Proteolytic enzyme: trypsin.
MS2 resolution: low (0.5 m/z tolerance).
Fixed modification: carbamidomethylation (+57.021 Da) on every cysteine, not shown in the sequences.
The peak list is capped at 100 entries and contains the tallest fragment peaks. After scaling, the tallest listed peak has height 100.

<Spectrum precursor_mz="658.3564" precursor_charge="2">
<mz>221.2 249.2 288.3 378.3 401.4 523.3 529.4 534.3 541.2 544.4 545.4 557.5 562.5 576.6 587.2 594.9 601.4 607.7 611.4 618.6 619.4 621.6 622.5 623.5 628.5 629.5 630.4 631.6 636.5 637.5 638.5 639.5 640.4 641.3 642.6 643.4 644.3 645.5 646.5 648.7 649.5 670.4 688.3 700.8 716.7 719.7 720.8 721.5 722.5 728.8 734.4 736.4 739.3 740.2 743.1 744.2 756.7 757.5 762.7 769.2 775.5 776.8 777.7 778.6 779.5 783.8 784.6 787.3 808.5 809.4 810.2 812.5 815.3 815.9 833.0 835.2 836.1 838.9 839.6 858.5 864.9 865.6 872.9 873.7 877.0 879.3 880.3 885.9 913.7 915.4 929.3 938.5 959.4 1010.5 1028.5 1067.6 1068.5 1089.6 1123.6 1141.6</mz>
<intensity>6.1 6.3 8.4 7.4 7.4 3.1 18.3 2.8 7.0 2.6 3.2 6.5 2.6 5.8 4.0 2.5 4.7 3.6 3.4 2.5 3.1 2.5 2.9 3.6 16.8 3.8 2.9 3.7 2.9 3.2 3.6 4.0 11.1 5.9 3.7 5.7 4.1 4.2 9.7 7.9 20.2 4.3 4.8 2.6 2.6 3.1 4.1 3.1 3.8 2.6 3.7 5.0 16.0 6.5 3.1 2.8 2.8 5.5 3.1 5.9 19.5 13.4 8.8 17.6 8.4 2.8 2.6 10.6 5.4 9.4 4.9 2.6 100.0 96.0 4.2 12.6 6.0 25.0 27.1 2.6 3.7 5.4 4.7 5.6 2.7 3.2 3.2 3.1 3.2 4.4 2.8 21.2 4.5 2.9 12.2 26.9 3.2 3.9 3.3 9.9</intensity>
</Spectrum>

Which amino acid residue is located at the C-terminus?
R, that is, arginine.

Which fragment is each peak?
288.3 = y2; 401.4 = y3; 529.4 = y4; 628.5 = y5; 775.5 = y6; 938.5 = y7; 1067.6 = y8; 249.2 = b2; 541.2 = b4; 688.3 = b5; 787.3 = b6; 915.4 = b7; 1028.5 = b8; 1141.6 = b9; 611.4 = y5-NH3; 523.3 = b4-H2O; 670.4 = b5-H2O; 1010.5 = b8-H2O; 1123.6 = b9-H2O; 221.2 = a2; 649.5 = precursor-H2O^2; 629.5 = y5 isotope; 1068.5 = y8 isotope

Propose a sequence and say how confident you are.
  TFEYFVQLLR - firm